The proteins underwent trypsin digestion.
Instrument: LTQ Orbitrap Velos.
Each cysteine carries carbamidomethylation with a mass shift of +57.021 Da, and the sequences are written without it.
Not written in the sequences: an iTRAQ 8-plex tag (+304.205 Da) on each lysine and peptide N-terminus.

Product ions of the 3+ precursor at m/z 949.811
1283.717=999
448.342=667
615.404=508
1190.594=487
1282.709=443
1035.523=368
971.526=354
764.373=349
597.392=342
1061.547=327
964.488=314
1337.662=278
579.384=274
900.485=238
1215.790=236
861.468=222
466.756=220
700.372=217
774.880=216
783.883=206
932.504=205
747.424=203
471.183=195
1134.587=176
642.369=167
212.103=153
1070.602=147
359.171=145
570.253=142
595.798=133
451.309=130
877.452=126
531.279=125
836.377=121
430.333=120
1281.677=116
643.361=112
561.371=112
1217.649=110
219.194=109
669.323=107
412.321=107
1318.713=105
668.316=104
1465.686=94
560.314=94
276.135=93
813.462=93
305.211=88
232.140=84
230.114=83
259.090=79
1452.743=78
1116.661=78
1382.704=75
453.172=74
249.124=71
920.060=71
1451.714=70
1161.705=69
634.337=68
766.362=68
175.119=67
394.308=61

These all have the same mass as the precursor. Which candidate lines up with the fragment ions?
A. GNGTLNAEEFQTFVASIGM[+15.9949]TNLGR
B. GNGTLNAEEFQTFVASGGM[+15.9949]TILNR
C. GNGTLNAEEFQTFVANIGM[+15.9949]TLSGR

A - GNGTLNAEEFQTFVASIGM[+15.9949]TNLGR. Matches (b and y ions) = 17 for A, 14 for B and 14 for C.

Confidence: 0.99
Peak labels: 175.119 [y1] | 232.140 [y2] | 305.211 [cleaved tag] | 560.314 [y5] | 634.337 [b4] | 700.372 [y7-CH4SO] | 747.424 [b5] | 764.373 [y7] | 861.468 [b6] | 877.452 [y8] | 900.485 [y9-CH4SO] | 932.504 [b7] | 964.488 [y9] | 971.526 [y10-CH4SO] | 1035.523 [y10] | 1061.547 [b8] | 1134.587 [y11] | 1190.594 [b9] | 1281.677 [y12] | 1318.713 [y13-CH4SO] | 1337.662 [b10] | 1382.704 [y13]